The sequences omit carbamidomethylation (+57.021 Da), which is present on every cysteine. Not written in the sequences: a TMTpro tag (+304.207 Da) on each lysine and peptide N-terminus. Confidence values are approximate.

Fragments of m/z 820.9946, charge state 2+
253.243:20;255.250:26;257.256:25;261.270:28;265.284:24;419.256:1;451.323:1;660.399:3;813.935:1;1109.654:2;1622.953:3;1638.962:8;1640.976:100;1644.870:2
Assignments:
* 451.323 = y(1) +K
* 1109.654 = y(8)
* 419.256 = b(1) +N
* 660.399 = b(3) +IQ
* 1640.976 = p
Proposed sequence: NIQTGTSLAK
Certainty: 90%
Lower-ranked matches: -
Formula: C59[13C]14H127N15[15N]4O22
Calculated mass: 1639.9754 Da
Mass error: -0.5 ppm
Matched intensity: 44%
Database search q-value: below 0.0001
Observed mass: 1639.975 Da
Residues the ladder does not order: T4-A9

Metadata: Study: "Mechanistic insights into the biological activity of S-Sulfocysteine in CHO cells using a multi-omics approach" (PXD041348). Sample source (organism): Cricetulus griseus. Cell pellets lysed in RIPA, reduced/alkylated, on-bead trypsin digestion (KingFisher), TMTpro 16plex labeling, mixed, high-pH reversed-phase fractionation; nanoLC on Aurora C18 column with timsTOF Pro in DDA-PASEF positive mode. Experimental condition: run type: fraction series; strain: CHO-K1 GS; material: cells; extract: tryptic peptides, high pH reversed-phase fraction; fraction: fraction 3. Cleavage enzyme: trypsin. MS instrument: timsTOF Pro.